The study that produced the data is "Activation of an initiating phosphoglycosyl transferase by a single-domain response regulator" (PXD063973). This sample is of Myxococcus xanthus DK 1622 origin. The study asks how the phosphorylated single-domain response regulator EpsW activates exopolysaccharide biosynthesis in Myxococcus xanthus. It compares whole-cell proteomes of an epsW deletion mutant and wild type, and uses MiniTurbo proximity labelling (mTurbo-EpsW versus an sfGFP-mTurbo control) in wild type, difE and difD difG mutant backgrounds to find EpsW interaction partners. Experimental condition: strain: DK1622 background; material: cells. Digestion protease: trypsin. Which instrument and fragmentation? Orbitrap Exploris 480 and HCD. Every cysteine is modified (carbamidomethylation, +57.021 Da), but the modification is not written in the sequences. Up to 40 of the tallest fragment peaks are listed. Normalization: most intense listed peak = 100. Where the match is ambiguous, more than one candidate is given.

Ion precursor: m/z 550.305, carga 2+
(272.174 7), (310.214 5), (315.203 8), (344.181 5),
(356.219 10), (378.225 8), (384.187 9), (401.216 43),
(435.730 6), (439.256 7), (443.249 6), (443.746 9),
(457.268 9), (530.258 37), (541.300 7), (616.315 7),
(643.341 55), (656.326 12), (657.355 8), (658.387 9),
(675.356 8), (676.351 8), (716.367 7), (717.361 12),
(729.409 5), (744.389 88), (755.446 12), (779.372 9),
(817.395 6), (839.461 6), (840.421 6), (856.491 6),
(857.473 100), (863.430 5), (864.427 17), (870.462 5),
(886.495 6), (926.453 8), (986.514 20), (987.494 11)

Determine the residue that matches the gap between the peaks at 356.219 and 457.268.
Taking the difference yields 101.049, in agreement with threonine (T), residue mass 101.048.

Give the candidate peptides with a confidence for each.
LELTLEPER
Probability: 99%

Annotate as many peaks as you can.
int ELT: 344.181
b3: 356.219
y3-NH3: 384.187
y3: 401.216
b4-H2O: 439.256
b4: 457.268
y4: 530.258
parent-H2O++: 541.300
y5: 643.341
y6: 744.389
y7-H2O: 839.461
y7: 857.473
y8: 986.514